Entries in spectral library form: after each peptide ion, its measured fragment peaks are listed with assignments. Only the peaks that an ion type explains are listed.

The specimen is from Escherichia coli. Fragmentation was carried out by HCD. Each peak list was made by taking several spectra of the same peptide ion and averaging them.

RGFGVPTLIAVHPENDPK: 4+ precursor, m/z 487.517
147.113 | 263 [y1+]
197.104 | 28 [b2-NH3+]
226.155 | 157 [y2-H2O+]
244.166 | 1000 [y2+]
294.182 | 100 [int PTL-H2O]
298.213 | 38 [int LIA]
308.171 | 93 [int AVH]
312.193 | 75 [int PTL]
341.146 | 28 [int PEN]
361.198 | 42 [b3+]
390.225 | 102 [a4+]
397.281 | 37 [int LIAV]
401.194 | 29 [b4-NH3+]
405.735 | 36 [b8-H2O++]
418.220 | 592 [b4+]
421.257 | 68 [int IAVH]
425.273 | 39 [int PTLI]
489.295 | 607 [a5+]
496.313 | 45 [int PTLIA]
517.289 | 551 [b5+]
697.380 | 55 [b7-H2O+]
699.331 | 179 [y6+]
836.390 | 60 [y7+]
1006.495 | 47 [y9+]
Confidence: confident

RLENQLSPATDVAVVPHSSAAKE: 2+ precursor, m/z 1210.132
235.119 | 57 [int PH]
399.237 | 45 [b3+]
480.222 | 55 [int PHSSA]
505.263 | 57 [y5+]
551.258 | 120 [int PHSSAA]
592.294 | 125 [y6+]
698.368 | 53 [b13++]
729.353 | 53 [y7+]
754.424 | 61 [b6+]
826.406 | 1000 [y8+]
841.454 | 126 [b7+]
914.490 | 29 [b17++]
925.474 | 176 [y9+]
993.018 | 34 [b19-NH3++]
1024.550 | 56 [y10+]
1028.040 | 46 [b20-H2O++]
1037.039 | 82 [b20++]
1072.559 | 133 [b21++]
1095.580 | 61 [y11+]
1136.605 | 225 [b22++]
1194.647 | 123 [y12+]
1201.135 | 130 [precursor-H2O++]
1201.629 | 264 [precursor-NH3++]
1225.619 | 265 [b11+]
1324.694 | 61 [b12+]
1395.728 | 74 [b13+]
1466.797 | 60 [a14+]
1494.795 | 238 [b14+]
1565.865 | 213 [a15+]
1576.849 | 43 [b15-NH3+]
1578.808 | 76 [y16+]
1593.864 | 956 [b15+]
1827.979 | 70 [b17+]
Confidence: confident

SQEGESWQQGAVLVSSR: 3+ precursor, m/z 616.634
158.093 | 179 [y1-NH3+]
159.092 | 536 [immonium W]
175.119 | 740 [y1+]
199.072 | 184 [b2-NH3+]
216.098 | 543 [b2+]
228.134 | 199 [int GAV]
345.142 | 158 [b3+]
349.184 | 510 [y3+]
357.221 | 231 [y7-H2O++]
385.137 | 238 [b4-NH3+]
448.253 | 777 [y4+]
561.336 | 1000 [y5+]
660.407 | 679 [y6+]
731.441 | 217 [y7+]
788.466 | 887 [y8+]
916.529 | 426 [y9+]
Confidence: confident